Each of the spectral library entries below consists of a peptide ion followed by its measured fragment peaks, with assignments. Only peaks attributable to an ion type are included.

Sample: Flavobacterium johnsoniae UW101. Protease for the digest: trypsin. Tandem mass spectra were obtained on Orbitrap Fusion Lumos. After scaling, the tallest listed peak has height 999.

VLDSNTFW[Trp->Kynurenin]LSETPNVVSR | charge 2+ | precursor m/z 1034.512
• 175.118;96 "y1"
• 185.164;150 "a2"
• 203.065;50 "int(DS)"
• 212.102;81 "int(PN)"
• 213.158;91 "b2"
• 262.150;186 "y2"
• 285.119;51 "int(SNT-H2O)"
• 303.130;42 "int(SNT)"
• 311.171;102 "int(PNV)"
• 316.150;54 "int(LDS)"
• 328.185;85 "b3"
• 361.218;162 "y3"
• 418.155;81 "int(DSNT)"
• 612.296;57 "b6-H2O"
• 654.352;80 "y6-NH3"
• 671.380;472 "y6"
• 759.369;72 "b7-H2O"
• 772.427;304 "y7"
• 901.471;133 "y8"
• 970.493;61 "y9-H2O"
• 988.501;999 "y9"
• 1101.585;517 "y10"
• 1274.631;213 "y11-NH3"
• 1291.656;528 "y11"
• 1438.720;321 "y12"
• 1539.772;110 "y13"
Est. probability: 90%